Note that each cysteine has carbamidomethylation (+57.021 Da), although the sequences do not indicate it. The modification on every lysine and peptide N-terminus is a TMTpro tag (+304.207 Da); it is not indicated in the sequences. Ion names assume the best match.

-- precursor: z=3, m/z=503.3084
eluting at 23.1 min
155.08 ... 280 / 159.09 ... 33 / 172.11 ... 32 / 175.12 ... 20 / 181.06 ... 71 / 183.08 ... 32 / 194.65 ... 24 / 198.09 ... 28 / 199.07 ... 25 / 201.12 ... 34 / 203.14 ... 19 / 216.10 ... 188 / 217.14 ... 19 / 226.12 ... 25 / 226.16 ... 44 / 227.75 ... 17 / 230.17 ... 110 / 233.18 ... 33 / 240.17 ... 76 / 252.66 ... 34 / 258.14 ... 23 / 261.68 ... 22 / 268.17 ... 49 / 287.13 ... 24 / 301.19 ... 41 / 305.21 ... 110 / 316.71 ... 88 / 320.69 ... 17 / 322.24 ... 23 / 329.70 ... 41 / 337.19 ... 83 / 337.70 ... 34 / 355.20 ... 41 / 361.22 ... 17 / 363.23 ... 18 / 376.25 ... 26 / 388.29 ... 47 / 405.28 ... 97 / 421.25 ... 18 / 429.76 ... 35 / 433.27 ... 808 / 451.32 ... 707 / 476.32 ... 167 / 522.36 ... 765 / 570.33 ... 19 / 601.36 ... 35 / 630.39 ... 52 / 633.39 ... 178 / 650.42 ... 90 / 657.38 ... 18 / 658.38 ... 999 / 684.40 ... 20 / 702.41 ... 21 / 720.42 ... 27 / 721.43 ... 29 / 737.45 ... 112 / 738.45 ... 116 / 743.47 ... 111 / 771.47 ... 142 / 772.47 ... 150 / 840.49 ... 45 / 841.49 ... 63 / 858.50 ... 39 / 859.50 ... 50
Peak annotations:
m/z 451.32: y1
m/z 226.16: y1++
m/z 522.36: y2
m/z 261.68: y2++
m/z 650.42: y3
m/z 737.45: y4
m/z 433.27: b1
m/z 601.36: b3
m/z 658.38: b4
m/z 771.47: b5
m/z 858.50: b6
m/z 633.39: y3-NH3
m/z 720.42: y4-NH3
m/z 840.49: b6-H2O
m/z 405.28: a1
m/z 476.32: a2
m/z 630.39: a4
m/z 743.47: a5
m/z 155.08: internal-PG
m/z 198.09: internal-SQ-H2O
m/z 201.12: internal-LS
m/z 216.10: internal-SQ
m/z 226.12: internal-APG
m/z 258.14: internal-GLS
m/z 268.17: internal-PGL
m/z 287.13: internal-SQA
m/z 355.20: internal-PGLS
m/z 305.21: tag ion
Proposed peptides:
1. QAPGLSQAK | 99%
PTMs: only the fixed ones
Formula: C54[13C]14H116N14[15N]4O19
Backbone bonds with an ion: 7 of 8
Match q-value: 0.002
Source protein: SURP and G-patch domain-containing protein 2 (SUGP2, Q8IX01)
Protein positions: 716-724
Organism: Homo sapiens
Order taken from the database: A2-P3

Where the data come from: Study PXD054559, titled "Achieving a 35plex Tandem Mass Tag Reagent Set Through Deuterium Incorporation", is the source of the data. The sample was obtained from Homo sapiens. Recorded for this sample: material: cells. Peptides were generated by digestion with trypsin. Fragmentation method: HCD.